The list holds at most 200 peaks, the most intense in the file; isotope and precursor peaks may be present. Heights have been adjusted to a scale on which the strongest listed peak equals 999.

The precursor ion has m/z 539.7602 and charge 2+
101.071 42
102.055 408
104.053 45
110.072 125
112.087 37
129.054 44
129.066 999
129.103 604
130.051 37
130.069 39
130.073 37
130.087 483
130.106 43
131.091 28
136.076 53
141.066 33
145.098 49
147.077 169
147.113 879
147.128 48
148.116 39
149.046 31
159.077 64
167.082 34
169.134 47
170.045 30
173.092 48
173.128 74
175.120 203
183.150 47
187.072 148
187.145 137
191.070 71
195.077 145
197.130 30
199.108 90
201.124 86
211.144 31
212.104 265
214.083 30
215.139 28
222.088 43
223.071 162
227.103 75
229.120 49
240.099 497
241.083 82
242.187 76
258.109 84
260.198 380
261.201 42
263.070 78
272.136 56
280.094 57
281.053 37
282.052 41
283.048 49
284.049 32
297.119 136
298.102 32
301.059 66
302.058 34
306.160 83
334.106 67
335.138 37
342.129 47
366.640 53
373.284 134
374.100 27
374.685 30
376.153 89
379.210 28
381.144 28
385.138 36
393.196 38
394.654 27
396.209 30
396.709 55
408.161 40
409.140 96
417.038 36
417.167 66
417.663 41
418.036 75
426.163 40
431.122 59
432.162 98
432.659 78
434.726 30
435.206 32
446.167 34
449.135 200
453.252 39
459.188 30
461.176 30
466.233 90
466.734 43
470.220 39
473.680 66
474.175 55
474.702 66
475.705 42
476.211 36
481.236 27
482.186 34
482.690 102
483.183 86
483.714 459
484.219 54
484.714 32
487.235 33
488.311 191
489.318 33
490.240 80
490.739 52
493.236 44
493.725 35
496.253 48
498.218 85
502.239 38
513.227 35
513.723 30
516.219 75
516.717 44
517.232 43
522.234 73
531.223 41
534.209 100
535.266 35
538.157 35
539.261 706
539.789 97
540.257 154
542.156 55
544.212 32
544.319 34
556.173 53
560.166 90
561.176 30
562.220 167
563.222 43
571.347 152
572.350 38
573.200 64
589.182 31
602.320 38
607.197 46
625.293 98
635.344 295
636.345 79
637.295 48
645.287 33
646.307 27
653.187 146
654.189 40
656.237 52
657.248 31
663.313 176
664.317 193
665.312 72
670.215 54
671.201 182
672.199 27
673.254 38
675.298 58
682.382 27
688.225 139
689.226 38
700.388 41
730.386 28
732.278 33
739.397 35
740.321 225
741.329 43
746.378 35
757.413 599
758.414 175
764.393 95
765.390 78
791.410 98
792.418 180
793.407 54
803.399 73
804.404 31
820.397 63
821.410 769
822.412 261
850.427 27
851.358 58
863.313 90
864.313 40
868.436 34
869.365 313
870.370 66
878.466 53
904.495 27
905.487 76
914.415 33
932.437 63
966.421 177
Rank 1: EQGEM(+15.99)DIIK (prob. 0.99)
Modified residues: oxidation on M5 | Chemical formula: C44H75N11O18S | Backbone bonds with an ion: 7 of 8
Marked peaks: 147.11 -> y(1) | 260.20 -> y(2) | 373.28 -> y(3) | 488.31 -> y(4) | 635.34 -> y(5) | 764.39 -> y(6) | 821.41 -> y(7) | 258.11 -> b(2) | 129.10 -> y(1)-18 | 130.09 -> y(1)-17 | 242.19 -> y(2)-18 | 571.35 -> y(5)-64 | 700.39 -> y(6)-64 | 746.38 -> y(6)-18 | 757.41 -> y(7)-64 | 803.40 -> y(7)-18 | 932.44 -> y(8)-17 | 466.23 -> y(8)-18(2+) | 240.10 -> b(2)-18 | 241.08 -> b(2)-17 | 297.12 -> b(3)-18 | 298.10 -> b(3)-17 | 426.16 -> b(4)-18 | 573.20 -> b(5)-18 | 688.23 -> b(6)-18 | 102.06 -> a(1) | 334.11 -> internal GEM(+15.99) | 376.15 -> internal M(+15.99)DI | 449.14 -> internal GEM(+15.99)D | 101.07 -> imm(Q) | 104.05 -> imm(M) | 131.09 -> y(1)-17+i | 148.12 -> y(1)+i | 261.20 -> y(2)+i | 466.73 -> y(8)-18(2+)+i | 489.32 -> y(4)+i | 572.35 -> y(5)-64+i | 636.35 -> y(5)+i | 689.23 -> b(6)-18+i | 758.41 -> y(7)-64+i | 804.40 -> y(7)-18+i | 822.41 -> y(7)+i
Probable co-eluting peptide: LPEDESYAR/2 at m/z 540.26, with 175.12 -> y(1) | 211.14 -> b(2) | 496.25 -> y(4) | 625.29 -> y(5) | 740.32 -> y(6) | 869.37 -> y(7) | 966.42 -> y(8)

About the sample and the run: In terms of species, the sample is from Saccharomyces cerevisiae. Percoll-gradient purified mitochondria from YPGlyA-grown cells, guanidine lysis, acetone precipitation, tryptic digestion; Evosep One with Orbitrap Exploris 480, DDA positive mode; searches include phosphoadenosine (HKSTY) and phosphorylation variable modifications. Conditions of this sample: material: mitochondria; genotype: fmp40 deletion; method: Orbitrap Exploris 480, DDA positive mode. Proteins were proteolysed with trypsin. The data were collected using HCD fragmentation.